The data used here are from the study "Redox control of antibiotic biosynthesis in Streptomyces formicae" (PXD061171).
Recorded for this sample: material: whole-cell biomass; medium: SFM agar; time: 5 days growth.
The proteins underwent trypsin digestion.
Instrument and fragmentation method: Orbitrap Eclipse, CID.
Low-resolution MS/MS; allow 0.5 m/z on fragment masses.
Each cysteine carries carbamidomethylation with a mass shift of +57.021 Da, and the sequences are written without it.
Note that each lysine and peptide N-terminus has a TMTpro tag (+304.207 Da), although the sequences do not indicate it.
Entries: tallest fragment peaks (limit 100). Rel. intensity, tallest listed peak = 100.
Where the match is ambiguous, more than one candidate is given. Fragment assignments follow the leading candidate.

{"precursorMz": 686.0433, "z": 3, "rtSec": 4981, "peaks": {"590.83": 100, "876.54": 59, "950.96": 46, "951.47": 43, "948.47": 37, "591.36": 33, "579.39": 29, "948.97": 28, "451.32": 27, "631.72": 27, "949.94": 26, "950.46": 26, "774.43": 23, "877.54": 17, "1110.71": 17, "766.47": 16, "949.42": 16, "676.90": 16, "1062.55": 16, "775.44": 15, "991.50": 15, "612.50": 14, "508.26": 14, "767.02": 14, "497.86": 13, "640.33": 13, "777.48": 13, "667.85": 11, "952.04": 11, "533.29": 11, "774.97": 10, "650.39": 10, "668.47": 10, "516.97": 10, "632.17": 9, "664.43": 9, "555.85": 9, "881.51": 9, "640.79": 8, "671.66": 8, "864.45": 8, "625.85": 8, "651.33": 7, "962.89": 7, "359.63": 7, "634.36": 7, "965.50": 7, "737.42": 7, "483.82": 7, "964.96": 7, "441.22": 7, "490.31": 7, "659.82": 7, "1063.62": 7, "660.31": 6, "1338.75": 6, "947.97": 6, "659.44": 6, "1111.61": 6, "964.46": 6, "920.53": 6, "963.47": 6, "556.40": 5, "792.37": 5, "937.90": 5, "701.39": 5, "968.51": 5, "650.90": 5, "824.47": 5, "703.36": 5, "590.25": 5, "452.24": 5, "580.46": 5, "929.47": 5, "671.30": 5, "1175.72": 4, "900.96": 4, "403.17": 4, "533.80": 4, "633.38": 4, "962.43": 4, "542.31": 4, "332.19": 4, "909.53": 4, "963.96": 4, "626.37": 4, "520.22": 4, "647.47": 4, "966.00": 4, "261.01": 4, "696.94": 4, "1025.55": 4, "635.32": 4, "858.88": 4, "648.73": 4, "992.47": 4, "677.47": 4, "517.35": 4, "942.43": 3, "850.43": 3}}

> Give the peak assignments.
* 490.31 = y5-H2O
* 497.86 = b6++
* 508.26 = y5
* 533.29 = b7++
* 579.39 = y11-H2O++
* 590.83 = b8++
* 625.85 = b15+++
* 640.33 = b9++
* 664.43 = y6
* 696.94 = b10++
* 701.39 = b4-NH3
* 774.97 = b11++
* 777.48 = y7
* 864.45 = b5-NH3
* 876.54 = y8
* 877.54 = y8 isotope
* 881.51 = b5
* 909.53 = b14++
* 991.50 = y9
* 992.47 = y9 isotope
* 1062.55 = y10
* 1063.62 = y10 isotope
* 1175.72 = y11
* 1338.75 = y12

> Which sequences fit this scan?
1. RAGEYLADVLRPATGY (secure, 99%)

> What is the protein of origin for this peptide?
beta-N-acetylhexosaminidase (KY5_2925c, A0A291Q8Z3), residues 77 to 92.

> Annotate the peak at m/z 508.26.
The ion y5 gives the peak at m/z 508.26; it corresponds to the last 5 residues (PATGY), charge 1+.

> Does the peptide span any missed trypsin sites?
1, located after R1.